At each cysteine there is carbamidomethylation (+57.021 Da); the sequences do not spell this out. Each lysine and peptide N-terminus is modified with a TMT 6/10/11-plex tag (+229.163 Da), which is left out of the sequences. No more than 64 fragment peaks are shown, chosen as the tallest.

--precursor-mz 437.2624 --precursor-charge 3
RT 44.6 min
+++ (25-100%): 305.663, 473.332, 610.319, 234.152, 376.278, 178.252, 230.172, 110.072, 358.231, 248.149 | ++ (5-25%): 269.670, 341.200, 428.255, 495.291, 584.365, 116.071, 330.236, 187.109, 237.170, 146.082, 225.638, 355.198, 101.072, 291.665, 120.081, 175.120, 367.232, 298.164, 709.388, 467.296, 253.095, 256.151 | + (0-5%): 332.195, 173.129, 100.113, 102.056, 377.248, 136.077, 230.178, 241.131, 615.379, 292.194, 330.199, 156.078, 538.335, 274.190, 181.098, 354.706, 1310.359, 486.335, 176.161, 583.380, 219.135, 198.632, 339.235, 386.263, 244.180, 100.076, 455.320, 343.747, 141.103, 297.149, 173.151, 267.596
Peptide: QHDVQPK
Assignment confidence: high, 98%
PTMs: only the fixed ones
Elemental formula: C52[13C]8H98N14[15N]2O16
Precursor mass error: +7.5 ppm
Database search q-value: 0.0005
Measured neutral mass: 1308.765 Da
Residues whose order the peaks leave open: none
Assignments:
| m/z | ion |
|---|---|
| 305.663 | b3^2 |
| 473.332 | y2 |
| 610.319 | b3 |
| 376.278 | y1 |
| 230.172 | cleaved tag |
| 110.072 | H immonium |
| 358.231 | b1 |
| 248.149 | b2^2 |
| 495.291 | b2 |
| 584.365 | y3-NH3 |
| 330.236 | a1 |
| 237.170 | y2^2 |
| 355.198 | b4^2 |
| 101.072 | Q immonium |
| 709.388 | b4 |
| 467.296 | a2 |
| 253.095 | internal HD |
| 583.380 | y3-H2O |
| 455.320 | y2-H2O |
| 297.149 | b3-NH3^2 |

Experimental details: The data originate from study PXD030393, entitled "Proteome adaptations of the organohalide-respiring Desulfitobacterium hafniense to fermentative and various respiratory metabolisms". Material from Desulfitobacterium hafniense DCB-2 was analysed. For digestion, trypsin was used. The fragmentation method was HCD, and the measurements were made on Orbitrap Fusion Lumos.